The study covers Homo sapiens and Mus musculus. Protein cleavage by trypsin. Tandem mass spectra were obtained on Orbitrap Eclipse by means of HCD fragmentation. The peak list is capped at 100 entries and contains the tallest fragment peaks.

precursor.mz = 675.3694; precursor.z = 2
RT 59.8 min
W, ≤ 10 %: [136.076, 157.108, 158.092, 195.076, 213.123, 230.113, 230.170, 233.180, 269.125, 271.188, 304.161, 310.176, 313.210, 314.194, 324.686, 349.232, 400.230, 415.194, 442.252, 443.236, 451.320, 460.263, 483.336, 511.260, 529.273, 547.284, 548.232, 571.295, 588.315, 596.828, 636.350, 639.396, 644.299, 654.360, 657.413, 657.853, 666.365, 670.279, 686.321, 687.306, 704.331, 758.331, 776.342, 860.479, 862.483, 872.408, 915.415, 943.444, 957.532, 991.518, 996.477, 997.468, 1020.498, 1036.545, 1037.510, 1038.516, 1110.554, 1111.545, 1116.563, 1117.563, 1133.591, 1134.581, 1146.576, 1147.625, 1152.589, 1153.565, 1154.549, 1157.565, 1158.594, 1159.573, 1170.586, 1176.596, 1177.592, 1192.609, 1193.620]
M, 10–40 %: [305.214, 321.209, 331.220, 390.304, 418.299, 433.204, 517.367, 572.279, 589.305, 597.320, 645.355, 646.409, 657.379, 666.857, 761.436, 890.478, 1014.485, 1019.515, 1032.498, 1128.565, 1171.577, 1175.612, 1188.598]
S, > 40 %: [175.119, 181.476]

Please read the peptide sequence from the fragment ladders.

Neutral mass 1348.724 Da (precursor m/z 675.3694, 2+).

y-ion series, C-terminus onward, starting at 19.018 (water plus a proton):
y1 175.119: +156.101 = R
y2 331.220: +156.101 = R
y3 460.263: +129.043 = E
y4 589.305: +129.042 = E
y5 704.331: +115.026 = D
Whole peptide (MH+) minus the last y ion: 645.40 = an unassigned stretch

From the N-terminus, the b series, with one proton (1.007) as its origin:
b1 418.299: +417.292 = L/I with the terminal +304.21
b2 517.367: +99.068 = V
b3 646.409: +129.042 = E
b4 761.436: +115.027 = D
b5 890.478: +129.042 = E
b6 1019.515: +129.037 = E
b7 1175.612: +156.097 = R
Last b -> MH+ - H2O (whole peptide): 156.11 = R

Sequence matched: (+304.21)-LVEDEERR (theoretical mass 1348.727 Da). Telling L from I takes more than these masses.

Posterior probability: 0.99
What each peak is: y1-H2O (157.11) | y1-NH3 (158.09) | y1 (175.12) | tag ion (305.21) | y2-H2O (313.21) | y2-NH3 (314.19) | y2 (331.22) | a1 (390.30) | internal-EER (415.19) | b1 (418.30) | y3-H2O (442.25) | y3-NH3 (443.24) | y3 (460.26) | b2 (517.37) | y4-H2O (571.30) | y4-NH3 (572.28) | b7²⁺ (588.32) | y4 (589.31) | b3 (646.41) | precursor-H2O²⁺ (666.37) | precursor-NH3²⁺ (666.86) | y5-H2O (686.32) | y5-NH3 (687.31) | y5 (704.33) | b4 (761.44) | a5 (862.48) | b5 (890.48) | y7-NH3 (915.42) | b6 (1019.52) | a7 (1147.63) | b7-NH3 (1158.59) | b7 (1175.61)